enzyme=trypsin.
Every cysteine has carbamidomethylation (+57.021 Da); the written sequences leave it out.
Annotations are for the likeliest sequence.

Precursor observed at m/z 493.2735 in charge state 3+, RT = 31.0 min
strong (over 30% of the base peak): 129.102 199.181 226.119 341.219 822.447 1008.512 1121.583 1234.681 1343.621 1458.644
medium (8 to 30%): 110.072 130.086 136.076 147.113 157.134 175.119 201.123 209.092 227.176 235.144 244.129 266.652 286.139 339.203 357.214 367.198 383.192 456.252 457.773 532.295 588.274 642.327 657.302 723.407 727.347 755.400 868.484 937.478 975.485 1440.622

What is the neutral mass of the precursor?
It is 1476.799 Da, since (m/z − 1.00728) × 3 gives that value.

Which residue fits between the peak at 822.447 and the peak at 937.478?
Difference 115.031, in line with aspartate (D) (residue mass 115.027).

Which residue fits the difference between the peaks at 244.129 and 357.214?
They sit 113.085 apart, and that matches leucine or isoleucine (L/I) (residue mass 113.084).

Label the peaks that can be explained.
y1 = 147.113, y3 = 367.198, y7 = 822.447, y8 = 937.478, y9 = 1008.512, y11 = 1234.681, b2 = 244.129, b3 = 357.214, y1-H2O = 129.102, y1-NH3 = 130.086, b2-H2O = 226.119, b3-H2O = 339.203, internal LI-CO = 199.181, internal LI = 227.176, Y immonium = 136.076

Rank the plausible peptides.
DKLIADAIRN(deam)GYK
Confidence in the match: 0.98